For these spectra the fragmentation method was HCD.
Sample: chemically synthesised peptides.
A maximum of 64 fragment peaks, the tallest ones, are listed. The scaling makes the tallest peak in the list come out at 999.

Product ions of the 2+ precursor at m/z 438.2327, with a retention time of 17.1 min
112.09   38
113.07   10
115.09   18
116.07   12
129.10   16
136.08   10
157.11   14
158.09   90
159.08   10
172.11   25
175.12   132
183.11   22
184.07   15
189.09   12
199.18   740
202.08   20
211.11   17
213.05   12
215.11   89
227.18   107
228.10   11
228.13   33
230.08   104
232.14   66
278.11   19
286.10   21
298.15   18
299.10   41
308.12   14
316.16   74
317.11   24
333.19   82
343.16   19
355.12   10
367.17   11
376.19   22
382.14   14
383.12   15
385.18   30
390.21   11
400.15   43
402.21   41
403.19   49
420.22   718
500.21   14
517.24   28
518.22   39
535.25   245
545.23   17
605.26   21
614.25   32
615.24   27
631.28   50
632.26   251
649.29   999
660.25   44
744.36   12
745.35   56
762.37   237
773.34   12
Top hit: LLNDSTGR
Conf.: very high, 99%
Other contenders: nothing close
Precursor mass error: +0.0 ppm
Matched intensity: 89%
Bonds covered: 7 of 7
Measured neutral mass: 874.451 Da
Fragment assignments:
175.12 → y1
232.14 → y2
333.19 → y3
420.22 → y4
535.25 → y5
649.29 → y6
762.37 → y7
227.18 → b2
157.11 → y1-H2O
158.09 → y1-NH3
215.11 → y2-NH3
316.16 → y3-NH3
402.21 → y4-H2O
403.19 → y4-NH3
517.24 → y5-H2O
518.22 → y5-NH3
631.28 → y6-H2O
632.26 → y6-NH3
744.36 → y7-H2O
745.35 → y7-NH3
199.18 → a2
159.08 → int TG
189.09 → int ST
202.08 → int ND-CO
228.13 → int LN
230.08 → int ND
299.10 → int NDS-H2O
317.11 → int NDS
343.16 → int LND
112.09 → immonium R-NH3